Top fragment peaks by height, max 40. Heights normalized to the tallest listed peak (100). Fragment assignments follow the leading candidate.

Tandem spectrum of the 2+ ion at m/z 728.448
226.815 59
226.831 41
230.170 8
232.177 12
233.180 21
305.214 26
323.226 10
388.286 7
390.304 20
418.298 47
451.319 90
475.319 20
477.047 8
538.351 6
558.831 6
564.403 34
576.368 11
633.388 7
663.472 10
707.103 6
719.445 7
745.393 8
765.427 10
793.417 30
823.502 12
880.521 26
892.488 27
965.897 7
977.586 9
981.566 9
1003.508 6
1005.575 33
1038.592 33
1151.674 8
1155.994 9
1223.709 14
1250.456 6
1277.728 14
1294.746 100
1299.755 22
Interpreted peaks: 451.319 (y1), 418.298 (b1), 564.403 (y2), 1038.592 (y7), 1005.575 (b7), 793.417 (b5), 892.488 (b6), 305.214 (cleaved tag), 880.521 (y5), 390.304 (a1), 475.319 (b2), 823.502 (y4), 576.368 (b3), 663.472 (y3), 765.427 (a5), 981.566 (y6), 719.445 (precursor-H2O++), 633.388 (b4)
Rank 1: (+304.21)-IGTGC(+57.02)VIK(+304.21)
Match probability: 99%
Chemical formula: C52[13C]14H116N12[15N]4O17S
Monoisotopic mass: 1454.8776 Da
Cleavages seen: 7 of 7
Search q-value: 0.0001
Order not shown by the fragments: none

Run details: Cleavage enzyme: trypsin. The instrument used was Orbitrap Fusion Lumos.